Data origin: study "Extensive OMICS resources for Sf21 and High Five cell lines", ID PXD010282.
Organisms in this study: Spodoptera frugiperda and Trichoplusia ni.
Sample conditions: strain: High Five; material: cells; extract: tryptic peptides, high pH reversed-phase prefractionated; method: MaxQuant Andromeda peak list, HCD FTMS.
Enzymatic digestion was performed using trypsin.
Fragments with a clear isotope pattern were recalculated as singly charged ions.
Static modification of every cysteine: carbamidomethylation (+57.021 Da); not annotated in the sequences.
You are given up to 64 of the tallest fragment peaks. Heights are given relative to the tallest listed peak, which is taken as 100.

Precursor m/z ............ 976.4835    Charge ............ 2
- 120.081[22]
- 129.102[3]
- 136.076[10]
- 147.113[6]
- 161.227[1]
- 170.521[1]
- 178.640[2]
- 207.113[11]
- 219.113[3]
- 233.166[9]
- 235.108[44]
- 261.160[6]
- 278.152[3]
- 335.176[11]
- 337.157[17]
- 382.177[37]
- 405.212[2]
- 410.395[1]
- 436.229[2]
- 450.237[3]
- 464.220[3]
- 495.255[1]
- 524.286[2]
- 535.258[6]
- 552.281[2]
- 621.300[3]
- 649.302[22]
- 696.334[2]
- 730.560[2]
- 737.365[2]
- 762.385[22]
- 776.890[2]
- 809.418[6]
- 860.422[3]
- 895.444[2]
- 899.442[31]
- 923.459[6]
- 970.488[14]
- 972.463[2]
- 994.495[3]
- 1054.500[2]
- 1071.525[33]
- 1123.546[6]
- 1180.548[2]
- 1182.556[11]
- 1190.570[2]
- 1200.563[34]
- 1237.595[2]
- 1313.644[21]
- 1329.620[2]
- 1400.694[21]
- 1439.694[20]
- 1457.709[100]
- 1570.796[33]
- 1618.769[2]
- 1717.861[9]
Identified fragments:
147.11,y1 +K
278.15,y2 +M
335.18,y3 +G
464.22,y4 +E
535.26,y5 +A
649.30,y6 +N
762.39,y7 +L
899.44,y8 +H
970.49,y9 +A
1071.53,y10 +T
1200.56,y11 +E
1313.64,y12 +L
1400.69,y13 +S
1457.71,y14 +G
1570.80,y15 +L
1717.86,y16 +F
235.11,b2 +YA
382.18,b3 +F
495.26,b4 +L
552.28,b5 +G
1190.57,b11
129.10,y1-H2O
1054.50,y10-NH3
1182.56,y11-H2O
1439.69,y14-H2O
776.89,y15-H2O++
621.30,b6-H2O
207.11,a2
524.29,a5
219.11,AF internal
233.17,FL-CO internal
261.16,FL internal
405.21,FLGS internal
436.23,AHLN internal
120.08,immonium F
136.08,immonium Y
Top hit: YAFLGSLETAHLNAEGMK (prob. 99%)
Formula: C87H134N22O27S | Share of listed intensity explained: 90% | Bonds covered: 16 of 17 | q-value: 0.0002 | Neutral mass: 1950.952 Da | Stretches of unproven order: Y1-A2